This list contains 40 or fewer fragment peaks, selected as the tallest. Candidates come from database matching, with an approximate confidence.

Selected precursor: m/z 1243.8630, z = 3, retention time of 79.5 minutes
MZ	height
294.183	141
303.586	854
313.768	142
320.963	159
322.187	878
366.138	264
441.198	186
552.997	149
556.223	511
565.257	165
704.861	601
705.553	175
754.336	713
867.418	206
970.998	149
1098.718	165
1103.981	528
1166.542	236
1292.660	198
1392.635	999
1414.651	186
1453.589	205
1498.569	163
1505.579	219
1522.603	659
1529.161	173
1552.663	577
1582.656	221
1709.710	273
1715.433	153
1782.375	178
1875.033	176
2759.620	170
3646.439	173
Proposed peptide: GDIC[Carbamidomethyl]KDDFDNDNIPDIDDVC[Carbamidomethyl]PENNAISETDFR via the M+1 peak (prob. 0.60) or something else (prob. 0.40)
Assigned peaks:
- 322.187: y2
- 441.198: internal-PDID
- 556.223: internal-PDIDD
- 754.336: y6
- 867.418: y7
- 1103.981: y19^2
- 1166.542: y10
- 1392.635: y12
- 1505.579: b13-NH3
- 1522.603: b13
- 1552.663: y13

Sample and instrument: The sample is from Homo sapiens. Recorded for this sample: strain: primary adipose-derived stem cells; medium: StemPro E8 serum- and albumin-free medium; time: 24 h preconditioning; method: nanoUPLC C18 reversed phase, Q Exactive Plus, positive mode, label-free. The enzyme used for digestion was trypsin. Which fragmentation method? HCD.